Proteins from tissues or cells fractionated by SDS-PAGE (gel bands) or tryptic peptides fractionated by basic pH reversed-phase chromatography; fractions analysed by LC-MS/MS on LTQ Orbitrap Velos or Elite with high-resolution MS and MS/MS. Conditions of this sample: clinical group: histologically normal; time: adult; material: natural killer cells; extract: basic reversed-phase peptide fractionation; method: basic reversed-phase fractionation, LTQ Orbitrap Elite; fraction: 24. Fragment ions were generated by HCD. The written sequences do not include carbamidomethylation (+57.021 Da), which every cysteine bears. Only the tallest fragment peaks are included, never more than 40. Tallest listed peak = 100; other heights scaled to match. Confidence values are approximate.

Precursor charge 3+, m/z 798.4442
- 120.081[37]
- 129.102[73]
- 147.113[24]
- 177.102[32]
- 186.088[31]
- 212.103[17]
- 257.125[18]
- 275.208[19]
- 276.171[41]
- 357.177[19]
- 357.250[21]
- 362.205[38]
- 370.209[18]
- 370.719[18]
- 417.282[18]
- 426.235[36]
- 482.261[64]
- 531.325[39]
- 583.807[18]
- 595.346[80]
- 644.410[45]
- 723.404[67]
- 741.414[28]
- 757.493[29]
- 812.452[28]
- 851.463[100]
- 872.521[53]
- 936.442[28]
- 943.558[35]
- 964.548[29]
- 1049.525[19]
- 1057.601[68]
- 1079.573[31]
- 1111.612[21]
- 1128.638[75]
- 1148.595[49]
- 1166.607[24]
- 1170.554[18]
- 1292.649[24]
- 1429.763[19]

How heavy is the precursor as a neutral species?
First m/z − 1.00728, then × 3: 2392.311 Da.

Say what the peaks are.
147.113 (y1), 275.208 (y2), 417.282 (y4), 531.325 (y5), 644.410 (y6), 757.493 (y7), 872.521 (y8), 943.558 (y9), 1057.601 (y10), 1128.638 (y11), 1429.763 (y14), 482.261 (b5), 595.346 (b6), 723.404 (b7), 851.463 (b8), 964.548 (b9), 1079.573 (b10), 1166.607 (b11), 129.102 (y1-H2O), 1111.612 (y11-NH3), 177.102 (b2-H2O), 1148.595 (b11-H2O), 186.088 (internal AN), 257.125 (internal QQ), 357.177 (internal QID), 370.209 (internal LQQ)

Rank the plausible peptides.
* PPSTVLQQIDSVANADIINAAKK (99%)

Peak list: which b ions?
b5, b6, b7, b8, b9, b10 and b11.

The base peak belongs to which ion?
Peak m/z 851.463 -> b8: the first 8 residues (PPSTVLQQ), charge 1+.

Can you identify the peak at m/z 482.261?
m/z 482.261 is identified as b5, representing the first 5 residues (PPSTV), charge 1+.

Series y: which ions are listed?
y1, y2, y4, y5, y6, y7, y8, y9, y10, y11 and y14.